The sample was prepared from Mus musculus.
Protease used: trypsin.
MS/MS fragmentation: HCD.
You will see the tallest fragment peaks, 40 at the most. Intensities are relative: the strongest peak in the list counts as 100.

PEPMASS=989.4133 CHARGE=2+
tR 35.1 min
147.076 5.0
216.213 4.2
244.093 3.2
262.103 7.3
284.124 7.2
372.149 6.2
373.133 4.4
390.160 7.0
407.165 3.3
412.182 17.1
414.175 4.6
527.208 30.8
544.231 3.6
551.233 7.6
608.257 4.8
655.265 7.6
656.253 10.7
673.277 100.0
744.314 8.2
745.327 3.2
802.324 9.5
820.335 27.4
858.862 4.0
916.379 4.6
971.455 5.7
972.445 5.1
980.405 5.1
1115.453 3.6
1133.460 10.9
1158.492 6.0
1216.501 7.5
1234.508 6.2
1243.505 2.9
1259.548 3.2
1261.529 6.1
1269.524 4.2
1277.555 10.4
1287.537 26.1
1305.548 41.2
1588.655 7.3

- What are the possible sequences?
  EFHHGPDPTDTAPGEQDQ
Probability: 0.99

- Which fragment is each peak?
  y1+ (147.076), y2-H2O+ (244.093), y2+ (262.103), int PGE (284.124), y3-H2O+ (372.149), y3-NH3+ (373.133), y3+ (390.160), int HGPD (407.165), int PGEQ (412.182), b3+ (414.175), int PGEQD (527.208), b4+ (551.233), b5+ (608.257), y6-H2O+ (655.265), y6-NH3+ (656.253), y6+ (673.277), y7+ (744.314), b7-H2O+ (802.324), b7+ (820.335), b16++ (858.862), b17++ (916.379), p-H2O++ (980.405), b10-H2O+ (1115.453), b10+ (1133.460), y11+ (1158.492), b11-H2O+ (1216.501), b11+ (1234.508), a12+ (1277.555), b12-H2O+ (1287.537), b12+ (1305.548), b15+ (1588.655)

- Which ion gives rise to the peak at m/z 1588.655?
  The ion at m/z 1588.655 is b15+, corresponding to the first 15 residues (EFHHGPDPTDTAPGE), charge 1+.